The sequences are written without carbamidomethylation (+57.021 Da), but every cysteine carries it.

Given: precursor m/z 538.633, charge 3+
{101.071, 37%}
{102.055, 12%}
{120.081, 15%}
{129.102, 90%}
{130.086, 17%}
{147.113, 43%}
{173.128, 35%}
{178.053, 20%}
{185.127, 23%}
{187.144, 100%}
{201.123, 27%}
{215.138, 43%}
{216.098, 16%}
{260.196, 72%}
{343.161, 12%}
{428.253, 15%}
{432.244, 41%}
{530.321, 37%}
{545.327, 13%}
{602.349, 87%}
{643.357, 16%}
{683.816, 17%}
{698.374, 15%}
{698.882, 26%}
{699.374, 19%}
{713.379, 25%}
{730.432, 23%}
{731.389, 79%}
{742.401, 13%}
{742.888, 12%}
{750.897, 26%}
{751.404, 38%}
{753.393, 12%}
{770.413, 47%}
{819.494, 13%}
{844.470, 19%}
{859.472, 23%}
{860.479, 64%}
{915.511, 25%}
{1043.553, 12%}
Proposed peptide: LSQNKQALEGLGDLK, 0.99
Monoisotopic mass: 1612.8784 Da | Intensity explained: 66% | Bond coverage: 11 of 14 | Measured neutral mass: 1612.877 Da
Ions assigned: 101.071 -> Imm-Q, 102.055 -> Imm-E, 129.102 -> y1-H2O, 130.086 -> y1-NH3, 147.113 -> y1, 173.128 -> a2, 185.127 -> internal AL, 201.123 -> b2, 216.098 -> internal SQ, 260.196 -> y2, 343.161 -> internal GLGD, 432.244 -> y4, 545.327 -> y5, 602.349 -> y6, 643.357 -> y12(2+), 698.374 -> y13-H2O(2+), 699.374 -> b6, 713.379 -> y7-H2O, 731.389 -> y7, 750.897 -> y14(2+), 751.404 -> y14(2+) iso1, 753.393 -> b7-NH3, 770.413 -> b7, 844.470 -> y8, 915.511 -> y9

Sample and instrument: The sample material stems from Homo sapiens. Recorded for this sample: material: UPS1 protein standard spike-in; dose: 600 fmol UPS1; method: Q Exactive shotgun LC-MS/MS. Digestion: trypsin. Fragmentation mode: HCD.